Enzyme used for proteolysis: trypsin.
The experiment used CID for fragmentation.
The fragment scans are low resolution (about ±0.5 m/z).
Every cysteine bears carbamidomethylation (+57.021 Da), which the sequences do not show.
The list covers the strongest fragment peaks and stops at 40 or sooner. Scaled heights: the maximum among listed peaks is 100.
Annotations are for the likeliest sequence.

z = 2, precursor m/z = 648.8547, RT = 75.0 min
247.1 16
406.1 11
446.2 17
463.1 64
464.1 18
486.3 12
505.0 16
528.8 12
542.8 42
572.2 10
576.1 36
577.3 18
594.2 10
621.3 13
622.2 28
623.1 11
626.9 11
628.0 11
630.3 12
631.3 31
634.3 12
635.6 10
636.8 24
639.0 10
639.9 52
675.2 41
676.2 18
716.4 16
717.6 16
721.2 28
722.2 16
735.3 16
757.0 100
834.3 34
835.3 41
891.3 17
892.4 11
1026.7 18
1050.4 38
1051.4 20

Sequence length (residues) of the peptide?
The peptide has 11 residues.

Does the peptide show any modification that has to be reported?
No.

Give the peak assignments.
b2	247.1
y3	406.1
y4	463.1
y4 isotope	464.1
y5	576.1
y5 isotope	577.3
b5	622.2
b5 isotope	623.1
prec-H2O++	639.9
y6	675.2
y6 isotope	676.2
b6	721.2
b6 isotope	722.2
b7	834.3
b8	891.3
b8 isotope	892.4
y9	1050.4
y9 isotope	1051.4

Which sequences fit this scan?
VFFDIVIGQMK, 99%